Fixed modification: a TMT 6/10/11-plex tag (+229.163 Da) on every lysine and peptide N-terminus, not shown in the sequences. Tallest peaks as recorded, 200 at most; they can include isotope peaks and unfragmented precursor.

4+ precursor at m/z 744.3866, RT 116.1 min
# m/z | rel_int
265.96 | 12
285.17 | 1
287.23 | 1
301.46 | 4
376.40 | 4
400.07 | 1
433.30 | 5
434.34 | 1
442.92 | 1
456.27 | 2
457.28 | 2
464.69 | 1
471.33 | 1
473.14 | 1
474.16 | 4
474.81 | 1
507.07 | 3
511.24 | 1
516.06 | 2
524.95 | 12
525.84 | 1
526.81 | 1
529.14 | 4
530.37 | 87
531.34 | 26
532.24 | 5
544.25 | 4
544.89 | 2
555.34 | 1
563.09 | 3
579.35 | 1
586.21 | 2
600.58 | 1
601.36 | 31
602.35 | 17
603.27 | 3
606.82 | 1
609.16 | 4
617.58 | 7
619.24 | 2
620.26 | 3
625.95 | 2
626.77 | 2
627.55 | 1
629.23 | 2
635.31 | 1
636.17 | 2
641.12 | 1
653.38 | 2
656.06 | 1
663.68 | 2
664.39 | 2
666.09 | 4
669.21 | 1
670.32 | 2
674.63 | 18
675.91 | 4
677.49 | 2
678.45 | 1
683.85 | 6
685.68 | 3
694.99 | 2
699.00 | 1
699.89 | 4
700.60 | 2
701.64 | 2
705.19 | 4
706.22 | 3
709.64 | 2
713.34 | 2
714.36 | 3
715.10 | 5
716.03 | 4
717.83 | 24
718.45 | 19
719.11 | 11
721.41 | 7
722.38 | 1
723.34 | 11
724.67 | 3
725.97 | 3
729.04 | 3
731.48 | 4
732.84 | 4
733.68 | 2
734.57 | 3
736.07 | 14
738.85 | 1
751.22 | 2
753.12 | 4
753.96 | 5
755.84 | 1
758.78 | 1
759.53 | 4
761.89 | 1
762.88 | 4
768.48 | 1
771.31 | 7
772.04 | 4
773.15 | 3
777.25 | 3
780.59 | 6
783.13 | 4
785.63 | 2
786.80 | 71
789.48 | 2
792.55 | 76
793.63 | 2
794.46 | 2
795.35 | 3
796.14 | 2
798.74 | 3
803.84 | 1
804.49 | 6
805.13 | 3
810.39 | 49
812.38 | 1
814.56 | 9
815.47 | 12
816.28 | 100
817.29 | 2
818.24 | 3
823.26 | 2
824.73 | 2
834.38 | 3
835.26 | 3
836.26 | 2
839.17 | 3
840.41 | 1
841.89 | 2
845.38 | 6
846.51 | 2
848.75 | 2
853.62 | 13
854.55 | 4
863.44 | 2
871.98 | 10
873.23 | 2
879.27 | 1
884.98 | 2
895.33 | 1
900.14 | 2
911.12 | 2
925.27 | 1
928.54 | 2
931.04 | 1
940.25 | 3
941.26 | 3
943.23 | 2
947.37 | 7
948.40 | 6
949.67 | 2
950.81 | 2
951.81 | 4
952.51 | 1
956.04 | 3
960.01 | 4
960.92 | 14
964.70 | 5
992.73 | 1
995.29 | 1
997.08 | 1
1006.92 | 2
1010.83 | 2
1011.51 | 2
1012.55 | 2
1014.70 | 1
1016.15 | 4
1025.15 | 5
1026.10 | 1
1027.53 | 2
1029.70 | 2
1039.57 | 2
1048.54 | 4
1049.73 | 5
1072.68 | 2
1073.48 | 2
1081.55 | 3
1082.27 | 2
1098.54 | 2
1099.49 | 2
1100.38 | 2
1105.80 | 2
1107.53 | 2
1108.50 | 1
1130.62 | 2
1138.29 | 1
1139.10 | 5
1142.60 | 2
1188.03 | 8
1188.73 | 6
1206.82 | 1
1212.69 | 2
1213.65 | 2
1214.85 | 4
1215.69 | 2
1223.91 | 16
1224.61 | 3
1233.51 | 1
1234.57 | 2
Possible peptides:
* EEMSQLTGQNSGDVNVEINVAPGK [almost certain]
Theoretical neutral mass: 2973.5119 Da
Error: +1.8 ppm
Matched intensity: 33%
Cleavages seen: 12 of 23
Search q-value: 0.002
Protein: Keratin, type I cytoskeletal 9 (KRT9, P35527)
Measured neutral mass: 2973.517 Da
Residues the ladder does not order: E1-M3, S4-Q5, G8-N10, G12-V14, N15-N19
Marked peaks:
816.28	b5-H2O
530.37	y3
601.36	y4
531.34	y3 13C
717.83	b11++
674.63	b10++
853.62	b14++
524.95	b7++
265.96	y3++
814.56	y6 or y14++
1188.03	b20++
947.37	b6
433.30	y2
376.40	y1
1048.54	b7
834.38	b5
700.60	y5
619.24	b3
817.29	b5-H2O 13C
434.34	y2 13C

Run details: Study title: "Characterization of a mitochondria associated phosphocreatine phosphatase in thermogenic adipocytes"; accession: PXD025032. This sample is of Mus musculus origin. Peptides were produced with trypsin as the protease. Run on Orbitrap Fusion Lumos, fragmented with CID. MS2 resolution: low (0.5 m/z tolerance).